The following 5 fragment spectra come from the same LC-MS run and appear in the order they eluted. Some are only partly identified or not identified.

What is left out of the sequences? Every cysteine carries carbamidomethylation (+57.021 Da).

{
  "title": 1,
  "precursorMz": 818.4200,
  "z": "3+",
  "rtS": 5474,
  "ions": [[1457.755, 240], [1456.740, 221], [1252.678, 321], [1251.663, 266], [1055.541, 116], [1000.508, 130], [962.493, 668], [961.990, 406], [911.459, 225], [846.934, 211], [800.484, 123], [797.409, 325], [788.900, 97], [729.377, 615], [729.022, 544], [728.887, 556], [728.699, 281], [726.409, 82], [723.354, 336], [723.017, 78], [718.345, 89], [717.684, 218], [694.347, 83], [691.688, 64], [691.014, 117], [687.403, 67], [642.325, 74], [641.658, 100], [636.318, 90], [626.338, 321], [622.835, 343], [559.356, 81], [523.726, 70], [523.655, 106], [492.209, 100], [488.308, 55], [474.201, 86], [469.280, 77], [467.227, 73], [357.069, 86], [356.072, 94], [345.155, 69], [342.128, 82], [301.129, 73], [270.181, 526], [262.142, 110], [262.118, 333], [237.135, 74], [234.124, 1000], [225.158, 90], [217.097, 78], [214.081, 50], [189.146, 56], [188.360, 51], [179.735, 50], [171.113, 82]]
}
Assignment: [Acetyl]-VKNFTEVHPDYGSHIQALLDK
Estimated probability: 0.90
Could also be: VK[Acetyl]NFTEVHPDYGSHIQALLDK (confidence 0.10)
The site of the modification is ambiguous.
Annotated peaks for the first candidate: 262.142 [y2] | 270.181 [b2] | 467.227 [TEVH internal] | 469.280 [y8^2+] | 488.308 [y4] | 492.209 [NFTE internal] | 559.356 [y5] | 622.835 [y11^2+] | 687.403 [y6] | 728.699 [y19^3+] | 728.887 [y13^2+] | 788.900 [y14-17^2+] | 797.409 [y14^2+] | 800.484 [y7] | 846.934 [y15^2+] | 911.459 [y16^2+] | 961.990 [y17^2+] | 962.493 [y17^2+ isotope] | 1456.740 [y13] | 1457.755 [y13 isotope]

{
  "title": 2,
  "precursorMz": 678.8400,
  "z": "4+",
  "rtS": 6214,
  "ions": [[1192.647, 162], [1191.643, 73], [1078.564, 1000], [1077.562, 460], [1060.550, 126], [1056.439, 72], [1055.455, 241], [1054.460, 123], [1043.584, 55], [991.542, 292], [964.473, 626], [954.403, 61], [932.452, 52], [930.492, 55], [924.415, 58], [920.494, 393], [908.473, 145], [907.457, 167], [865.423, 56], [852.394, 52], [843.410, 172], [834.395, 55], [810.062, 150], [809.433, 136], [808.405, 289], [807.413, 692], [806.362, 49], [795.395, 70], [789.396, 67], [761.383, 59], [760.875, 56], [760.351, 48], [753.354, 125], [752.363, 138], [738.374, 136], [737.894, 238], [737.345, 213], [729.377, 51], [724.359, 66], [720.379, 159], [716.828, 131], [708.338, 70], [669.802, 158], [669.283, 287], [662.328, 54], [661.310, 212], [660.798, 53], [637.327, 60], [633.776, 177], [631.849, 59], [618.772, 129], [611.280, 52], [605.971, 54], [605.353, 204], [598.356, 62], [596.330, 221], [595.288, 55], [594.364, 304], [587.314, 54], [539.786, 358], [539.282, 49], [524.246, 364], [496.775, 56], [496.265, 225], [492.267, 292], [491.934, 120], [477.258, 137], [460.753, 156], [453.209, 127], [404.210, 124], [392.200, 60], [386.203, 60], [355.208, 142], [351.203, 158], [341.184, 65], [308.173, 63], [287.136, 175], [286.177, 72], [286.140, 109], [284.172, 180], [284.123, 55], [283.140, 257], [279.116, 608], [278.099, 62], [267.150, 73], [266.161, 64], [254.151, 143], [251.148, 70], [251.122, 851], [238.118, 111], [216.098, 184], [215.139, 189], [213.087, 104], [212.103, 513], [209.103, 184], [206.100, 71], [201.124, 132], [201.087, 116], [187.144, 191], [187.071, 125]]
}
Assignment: ALTNAVAHVDDMPN[Deamidated]ALSALSDLHAHK
Estimated probability: 0.90
Could also be: ALTN[Deamidated]AVAHVDDMPNALSALSDLHAHK (confidence 0.10)
The site of the modification is ambiguous.
Annotated peaks for the first candidate: 266.161 [y2-18] | 284.123 [PN[Deamidated]A internal] | 284.172 [y2] | 286.177 [b3] | 287.136 [TNA internal] | 308.173 [VAH internal] | 355.208 [y3] | 386.203 [TNAV internal] | 404.210 [y7^2+] | 453.209 [SDLH internal] | 460.753 [y8^2+] | 492.267 [y4] | 496.265 [y9^2+] | 539.786 [y10^2+] | 596.330 [y11^2+] | 605.353 [y5] | 611.280 [b12-17^2+] | 631.849 [y12^2+] | 716.828 [b14-18^2+] | 720.379 [y6] | 729.377 [y14-17^2+] | 737.894 [y14^2+] | 789.396 [y7-18] | 807.413 [y7] | 843.410 [y24^3+] | 920.494 [y8] | 991.542 [y9] | 1060.550 [y10-18] | 1078.564 [y10] | 1191.643 [y11]

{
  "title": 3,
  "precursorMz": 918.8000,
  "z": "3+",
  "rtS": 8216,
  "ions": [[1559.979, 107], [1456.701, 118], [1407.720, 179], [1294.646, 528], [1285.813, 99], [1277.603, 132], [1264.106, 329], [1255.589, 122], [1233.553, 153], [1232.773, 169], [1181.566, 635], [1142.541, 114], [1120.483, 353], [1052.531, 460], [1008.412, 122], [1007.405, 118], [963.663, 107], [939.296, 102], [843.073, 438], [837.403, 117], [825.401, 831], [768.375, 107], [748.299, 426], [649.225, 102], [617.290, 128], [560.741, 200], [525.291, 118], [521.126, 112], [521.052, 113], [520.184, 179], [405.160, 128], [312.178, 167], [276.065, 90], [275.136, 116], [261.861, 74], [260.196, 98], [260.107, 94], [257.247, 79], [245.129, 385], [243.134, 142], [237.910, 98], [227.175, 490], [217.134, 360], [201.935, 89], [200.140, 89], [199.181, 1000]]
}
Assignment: IIPFCDEVMQLLLENLGNENVHR with an M+1 precursor
Estimated probability: 0.90
Annotated peaks: 199.181 [a2] | 217.134 [PF-28 internal] | 227.175 [b2] | 243.134 [LE internal] | 245.129 [PF internal] | 260.107 [MQ internal] | 276.065 [CD internal] | 312.178 [y2] | 405.160 [PFC internal] | 520.184 [PFCD internal] | 525.291 [y4] | 649.225 [PFCDE internal] | 748.299 [PFCDEV internal] | 768.375 [y6] | 825.401 [y7] | 843.073 [y21^3+] | 1052.531 [y9] | 1181.566 [y10] | 1233.553 [b10] | 1255.589 [y21-17^2+] | 1264.106 [y21^2+] | 1277.603 [y11-17] | 1294.646 [y11] | 1407.720 [y12]

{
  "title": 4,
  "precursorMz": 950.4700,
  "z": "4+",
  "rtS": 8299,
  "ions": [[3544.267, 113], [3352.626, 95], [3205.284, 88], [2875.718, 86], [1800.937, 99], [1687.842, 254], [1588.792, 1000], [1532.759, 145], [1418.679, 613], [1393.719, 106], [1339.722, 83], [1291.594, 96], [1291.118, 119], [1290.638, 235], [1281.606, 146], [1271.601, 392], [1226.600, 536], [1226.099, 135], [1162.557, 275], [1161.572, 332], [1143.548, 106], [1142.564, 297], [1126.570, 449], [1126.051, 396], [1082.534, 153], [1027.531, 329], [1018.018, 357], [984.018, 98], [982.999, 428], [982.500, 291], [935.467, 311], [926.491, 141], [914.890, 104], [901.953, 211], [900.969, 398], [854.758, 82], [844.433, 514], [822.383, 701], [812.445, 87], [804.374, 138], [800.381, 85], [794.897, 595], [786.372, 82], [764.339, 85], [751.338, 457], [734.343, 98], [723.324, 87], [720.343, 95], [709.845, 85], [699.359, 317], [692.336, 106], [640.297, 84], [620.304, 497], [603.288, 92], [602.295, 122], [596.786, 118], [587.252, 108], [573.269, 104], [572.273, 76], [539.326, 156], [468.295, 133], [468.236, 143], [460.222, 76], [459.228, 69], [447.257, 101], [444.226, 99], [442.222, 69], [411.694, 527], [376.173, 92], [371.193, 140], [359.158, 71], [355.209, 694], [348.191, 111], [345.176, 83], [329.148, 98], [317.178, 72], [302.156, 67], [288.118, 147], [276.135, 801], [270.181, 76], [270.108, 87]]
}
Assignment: LRFQSSAVM[Oxidation]ALQEASEAYLVGLFEDTNLCAIHAK
Estimated probability: 0.90
Annotated peaks: 270.108 [EAS-18 internal] | 270.181 [LVG internal] | 276.135 [FQ internal] | 288.118 [EAS internal] | 329.148 [QEA internal] | 345.176 [SSAV internal] | 348.191 [AYL internal] | 355.209 [y3] | 359.158 [ASEA internal] | 371.193 [LQE internal] | 460.222 [M[Oxidation]ALQ internal] | 468.295 [y4] | 539.326 [y5] | 699.359 [y6] | 709.845 [y12^2+] | 786.372 [y14-17^2+] | 794.897 [y14^2+] | 812.445 [y7] | 844.433 [y15^2+] | 900.969 [y16^2+] | 926.491 [y8] | 982.500 [y17^2+] | 982.999 [y17^2+ isotope] | 1018.018 [y18^2+] | 1027.531 [y9] | 1082.534 [y19^2+] | 1126.051 [y20^2+] | 1142.564 [y10] | 1161.572 [y21^2+] | 1226.099 [y22^2+] | 1271.601 [y11] | 1281.606 [y23-17^2+] | 1418.679 [y12] | 1588.792 [y14] | 1687.842 [y15] | 1800.937 [y16]

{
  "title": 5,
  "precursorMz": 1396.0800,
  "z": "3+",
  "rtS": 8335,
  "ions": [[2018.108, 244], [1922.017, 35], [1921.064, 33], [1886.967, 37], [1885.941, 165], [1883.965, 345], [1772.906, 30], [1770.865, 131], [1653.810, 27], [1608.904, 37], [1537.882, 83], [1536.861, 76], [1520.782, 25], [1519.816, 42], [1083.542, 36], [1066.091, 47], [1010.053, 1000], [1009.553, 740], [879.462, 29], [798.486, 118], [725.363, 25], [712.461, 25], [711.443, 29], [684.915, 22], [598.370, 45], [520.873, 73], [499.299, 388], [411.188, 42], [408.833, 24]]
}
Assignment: [Acetyl]-SRGELLHSLEGFLDCSLVLPPTDAPSEQALLSLVPVQR
Estimated probability: 0.60
Could also be: another sequence or form (confidence 0.40)
Annotated peaks: 411.188 [PPTD internal] | 499.299 [y4] | 598.370 [y5] | 711.443 [y6] | 798.486 [y7] | 1009.553 [y19^2+] | 1010.053 [y19^2+ isotope] | 1066.091 [y20^2+] | 1536.861 [y14] | 1883.965 [b35-18^2+] | 1921.064 [y18] | 2018.108 [y19]

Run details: Material from Homo sapiens was analysed. Tandem mass spectra were obtained by HCD.